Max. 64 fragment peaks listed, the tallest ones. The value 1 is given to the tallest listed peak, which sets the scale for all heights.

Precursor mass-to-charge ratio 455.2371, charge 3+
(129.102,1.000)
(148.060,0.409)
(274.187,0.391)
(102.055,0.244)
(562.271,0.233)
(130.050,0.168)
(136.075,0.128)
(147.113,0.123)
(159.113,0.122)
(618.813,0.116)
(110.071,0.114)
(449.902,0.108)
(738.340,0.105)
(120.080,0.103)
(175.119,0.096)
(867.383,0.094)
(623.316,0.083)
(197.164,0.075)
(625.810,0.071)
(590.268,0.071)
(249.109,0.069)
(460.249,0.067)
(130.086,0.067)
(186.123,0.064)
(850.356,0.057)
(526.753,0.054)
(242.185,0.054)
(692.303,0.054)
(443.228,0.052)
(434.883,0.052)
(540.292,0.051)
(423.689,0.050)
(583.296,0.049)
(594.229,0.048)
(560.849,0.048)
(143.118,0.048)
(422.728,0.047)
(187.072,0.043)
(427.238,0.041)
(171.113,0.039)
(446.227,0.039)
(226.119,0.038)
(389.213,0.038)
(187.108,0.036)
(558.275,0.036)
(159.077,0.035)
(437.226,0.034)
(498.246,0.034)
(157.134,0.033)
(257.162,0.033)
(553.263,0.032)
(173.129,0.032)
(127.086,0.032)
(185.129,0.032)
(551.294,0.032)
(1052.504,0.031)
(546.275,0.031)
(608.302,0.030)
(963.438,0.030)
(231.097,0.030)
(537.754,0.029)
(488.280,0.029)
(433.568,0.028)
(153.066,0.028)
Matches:
1) LKEKLEGESTTE	0.90
Modified residues: none | Formula: C57H98N14O24 | Calculated monoisotopic mass: 1362.6878 Da | Precursor mass error: +1.2 ppm | Bonds covered: 4 of 11 | Precursor neutral mass: 1362.689 Da | Order not shown by the fragments: E3-T10
Annotation:
- 148.060: y1
- 249.109: y2
- 625.810: y11^2
- 242.185: b2
- 130.050: y1-18
- 231.097: y2-18
- 102.055: E immonium
Likely interfering peptide: KIAGKEDYADVR (3+), giving y1 175.119, y2 274.187, y3 389.213, y4 460.249, y5 623.316, y6 738.340, y7 867.383, y9 1052.504

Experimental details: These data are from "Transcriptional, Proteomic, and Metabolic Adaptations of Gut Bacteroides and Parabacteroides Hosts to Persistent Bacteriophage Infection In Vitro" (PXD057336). The protease used was trypsin. Instrument: Orbitrap Exploris 480 (fragmentation by HCD).